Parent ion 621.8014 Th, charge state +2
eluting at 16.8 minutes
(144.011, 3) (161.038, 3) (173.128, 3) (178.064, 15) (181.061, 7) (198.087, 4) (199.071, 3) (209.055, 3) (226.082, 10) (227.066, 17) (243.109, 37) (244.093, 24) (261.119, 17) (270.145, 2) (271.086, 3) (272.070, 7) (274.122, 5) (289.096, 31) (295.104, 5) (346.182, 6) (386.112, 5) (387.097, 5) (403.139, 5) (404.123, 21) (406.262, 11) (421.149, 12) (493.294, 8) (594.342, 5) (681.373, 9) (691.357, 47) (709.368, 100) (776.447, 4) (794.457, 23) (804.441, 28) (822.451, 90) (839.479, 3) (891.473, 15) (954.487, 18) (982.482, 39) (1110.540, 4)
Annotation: 243.109 -> y2-18 | 244.093 -> y2-17 | 261.119 -> y2 | 274.122 -> internal LC(cam) | 289.096 -> internal C(cam)Q | 403.139 -> y3-18 | 404.123 -> y3-17 | 406.262 -> b1 | 421.149 -> y3 | 493.294 -> b2 | 594.342 -> a3 | 681.373 -> a4 | 691.357 -> b4-18 | 709.368 -> b4 | 794.457 -> a5 | 804.441 -> b5-18 | 822.451 -> b5 | 954.487 -> a6 | 982.482 -> b6 | 1110.540 -> b7
Proposed peptide: (tmtpro)-TSESLC(cam)QN 99%
Cleavages seen: 6 of 7
Taxon: Mus musculus
Cleavage: one end was not made by the enzyme
Residues the ladder does not order: E3-S4

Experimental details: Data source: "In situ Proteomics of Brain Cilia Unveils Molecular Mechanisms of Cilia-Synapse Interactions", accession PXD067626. The origin of the sample is Mus musculus. Conditions of this sample: extract: streptavidin-enriched biotinylated proteins; fraction: fraction 1. The peptides come from proteins digested with trypsin. Which fragmentation method? HCD.